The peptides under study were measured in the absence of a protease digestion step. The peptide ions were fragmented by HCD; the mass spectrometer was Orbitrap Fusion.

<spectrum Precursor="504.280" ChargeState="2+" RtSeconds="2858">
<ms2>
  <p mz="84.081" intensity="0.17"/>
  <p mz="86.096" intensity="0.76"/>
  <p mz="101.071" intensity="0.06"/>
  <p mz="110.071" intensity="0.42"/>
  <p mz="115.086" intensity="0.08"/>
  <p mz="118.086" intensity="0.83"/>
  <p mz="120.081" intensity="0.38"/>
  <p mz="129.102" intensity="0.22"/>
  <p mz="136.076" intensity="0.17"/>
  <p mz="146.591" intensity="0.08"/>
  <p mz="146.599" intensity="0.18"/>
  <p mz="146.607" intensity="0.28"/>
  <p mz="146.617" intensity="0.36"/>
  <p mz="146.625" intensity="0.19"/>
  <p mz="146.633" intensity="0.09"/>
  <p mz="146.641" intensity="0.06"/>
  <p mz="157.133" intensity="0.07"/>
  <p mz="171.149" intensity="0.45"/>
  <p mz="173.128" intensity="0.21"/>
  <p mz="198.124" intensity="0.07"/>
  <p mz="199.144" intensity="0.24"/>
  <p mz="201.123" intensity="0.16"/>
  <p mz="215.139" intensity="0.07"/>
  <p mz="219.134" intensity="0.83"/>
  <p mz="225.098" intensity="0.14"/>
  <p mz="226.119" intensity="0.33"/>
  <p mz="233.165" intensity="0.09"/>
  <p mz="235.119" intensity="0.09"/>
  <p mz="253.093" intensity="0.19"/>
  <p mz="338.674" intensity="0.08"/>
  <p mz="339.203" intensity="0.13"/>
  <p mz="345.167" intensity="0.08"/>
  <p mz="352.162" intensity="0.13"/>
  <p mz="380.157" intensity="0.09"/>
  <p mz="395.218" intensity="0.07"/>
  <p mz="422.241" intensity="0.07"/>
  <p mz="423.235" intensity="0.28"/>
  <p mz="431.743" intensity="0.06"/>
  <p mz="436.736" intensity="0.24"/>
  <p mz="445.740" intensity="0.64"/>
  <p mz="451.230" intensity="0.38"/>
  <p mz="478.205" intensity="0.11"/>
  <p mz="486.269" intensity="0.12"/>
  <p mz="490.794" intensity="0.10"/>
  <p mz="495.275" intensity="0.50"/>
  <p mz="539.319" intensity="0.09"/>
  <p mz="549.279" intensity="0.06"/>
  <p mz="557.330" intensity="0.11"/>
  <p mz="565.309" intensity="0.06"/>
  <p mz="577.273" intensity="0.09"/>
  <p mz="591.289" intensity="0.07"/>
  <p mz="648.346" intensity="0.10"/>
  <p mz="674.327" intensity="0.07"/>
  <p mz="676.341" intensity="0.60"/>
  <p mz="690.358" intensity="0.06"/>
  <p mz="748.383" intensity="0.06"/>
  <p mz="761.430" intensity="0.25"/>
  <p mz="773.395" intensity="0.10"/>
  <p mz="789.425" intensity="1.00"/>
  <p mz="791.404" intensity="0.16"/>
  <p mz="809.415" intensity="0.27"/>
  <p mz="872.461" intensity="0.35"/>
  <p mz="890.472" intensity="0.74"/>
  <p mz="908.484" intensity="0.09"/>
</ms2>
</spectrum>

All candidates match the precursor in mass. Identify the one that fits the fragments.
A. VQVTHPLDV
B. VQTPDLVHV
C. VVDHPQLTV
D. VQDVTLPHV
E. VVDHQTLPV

Candidate C.

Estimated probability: 0.99
Fragment matches: y1 at 118.09, y2 at 219.13, y5 at 557.33, y7 at 809.42, y8 at 908.48, b2 at 199.14, b4 at 451.23, b4^2 at 226.12, b6 at 676.34, b6^2 at 338.67, b7 at 789.43, b7^2 at 395.22, b8 at 890.47, b8^2 at 445.74, y2-H2O at 201.12, y5-H2O at 539.32, y7-H2O at 791.40, b8-H2O at 872.46, b8-H2O^2 at 436.74, a2 at 171.15, a4 at 423.24, a6 at 648.35, a7 at 761.43, precursor-H2O^2 at 495.28, int. LT at 215.14, int. DH-CO at 225.10, int. HP at 235.12, int. DH at 253.09, int. PQL at 339.20, int. VDH at 352.16, int. DHPQ at 478.21, imm. L/I at 86.10, imm. Q at 101.07, imm. H at 110.07